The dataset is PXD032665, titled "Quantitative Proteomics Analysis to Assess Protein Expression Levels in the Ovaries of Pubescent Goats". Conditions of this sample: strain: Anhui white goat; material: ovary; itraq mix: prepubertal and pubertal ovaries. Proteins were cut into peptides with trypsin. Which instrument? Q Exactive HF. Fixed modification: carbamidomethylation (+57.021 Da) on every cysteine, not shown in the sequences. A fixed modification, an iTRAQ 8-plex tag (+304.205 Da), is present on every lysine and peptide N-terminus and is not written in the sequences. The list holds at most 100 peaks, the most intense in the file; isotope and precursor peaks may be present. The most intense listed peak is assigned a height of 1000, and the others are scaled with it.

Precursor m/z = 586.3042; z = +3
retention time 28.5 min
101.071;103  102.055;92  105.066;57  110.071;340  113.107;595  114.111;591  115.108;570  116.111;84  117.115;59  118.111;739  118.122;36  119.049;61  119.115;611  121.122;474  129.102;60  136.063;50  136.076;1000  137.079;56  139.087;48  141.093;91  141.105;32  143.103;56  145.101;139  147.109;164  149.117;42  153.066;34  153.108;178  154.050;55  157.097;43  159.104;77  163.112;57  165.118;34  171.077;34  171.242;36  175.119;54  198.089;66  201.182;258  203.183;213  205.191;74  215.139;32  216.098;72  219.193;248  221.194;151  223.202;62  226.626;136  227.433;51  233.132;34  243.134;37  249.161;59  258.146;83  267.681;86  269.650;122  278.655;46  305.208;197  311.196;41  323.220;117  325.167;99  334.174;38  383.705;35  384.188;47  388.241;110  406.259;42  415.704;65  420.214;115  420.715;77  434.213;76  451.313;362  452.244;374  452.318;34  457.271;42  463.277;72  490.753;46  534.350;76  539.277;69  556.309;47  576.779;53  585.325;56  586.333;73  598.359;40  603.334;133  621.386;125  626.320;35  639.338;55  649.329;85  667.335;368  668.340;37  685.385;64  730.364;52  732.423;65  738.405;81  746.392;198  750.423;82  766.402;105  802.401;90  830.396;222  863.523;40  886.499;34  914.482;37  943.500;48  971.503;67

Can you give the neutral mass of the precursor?
Neutral mass: 1755.891 Da; formula: (m/z − 1.00728) × 3.

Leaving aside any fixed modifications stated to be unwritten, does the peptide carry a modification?
Yes, the peptide carries oxidation on M1 and oxidation on M8.

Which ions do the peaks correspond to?
y1 +K = 451.313 | y2 +M[+15.9949] = 598.359 | y3 +S = 685.385 | b1 +M[+15.9949] = 452.244 | b2 +S = 539.277 | b3 +Q = 667.335 | b4 +Y = 830.396 | b5 +L = 943.500 | y2-CH4SO = 534.350 | y3-CH4SO = 621.386 | y4-CH4SO = 750.423 | b3-CH4SO = 603.334 | b3-H2O = 649.329 | b4-CH4SO = 766.402 | a3 = 639.338 | a4 = 802.401 | imm Q = 101.071 | imm E = 102.055 | imm Y = 136.076 | cleaved tag = 305.208 | reporter = 113.107 | reporter = 114.111 | reporter = 115.108 | reporter = 116.111 | reporter = 117.115 | reporter = 118.111 | reporter = 118.122 | reporter = 119.115 | reporter = 121.122 | imm Y isotope = 137.079 | y1 isotope = 452.318 | b3 isotope = 668.340

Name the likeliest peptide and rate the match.
M[+15.9949]SQYLESM[+15.9949]K (99%)

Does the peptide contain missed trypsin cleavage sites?
Count: 0.